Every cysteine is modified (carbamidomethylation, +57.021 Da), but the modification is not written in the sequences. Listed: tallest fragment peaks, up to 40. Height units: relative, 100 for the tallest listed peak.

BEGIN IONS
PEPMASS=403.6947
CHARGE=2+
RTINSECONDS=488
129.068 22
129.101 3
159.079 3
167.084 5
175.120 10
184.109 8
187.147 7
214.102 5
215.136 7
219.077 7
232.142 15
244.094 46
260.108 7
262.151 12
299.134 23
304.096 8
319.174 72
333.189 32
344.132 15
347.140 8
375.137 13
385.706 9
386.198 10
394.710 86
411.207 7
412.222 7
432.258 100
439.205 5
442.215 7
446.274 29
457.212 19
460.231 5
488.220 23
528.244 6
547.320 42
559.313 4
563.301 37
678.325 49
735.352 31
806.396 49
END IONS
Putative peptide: AGDMLSGR
Estimated probability: 0.99
Modifications: none
Formula: C31H55N11O12S
Calculated mass: 805.3752 Da
Error: -0.5 ppm
Intensity explained: 51%
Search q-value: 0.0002
Measured neutral mass: 805.375 Da
Residues the ladder does not order: none
Labelled peaks:
b2	129.068
y1	175.120
y2	232.142
b3	244.094
internal GDM	304.096
y3	319.174
a4	347.140
b4	375.137
y4	432.258
b5	488.220
y5	563.301
y6	678.325
y7	735.352

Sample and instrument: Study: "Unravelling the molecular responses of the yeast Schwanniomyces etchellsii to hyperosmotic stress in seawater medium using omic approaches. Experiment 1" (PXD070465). Sample conditions: organism: Schwanniomyces etchellsii; strain: CECT 11406; material: yeast cells. Protease used: trypsin. Instrument for these spectra: TripleTOF 6600+.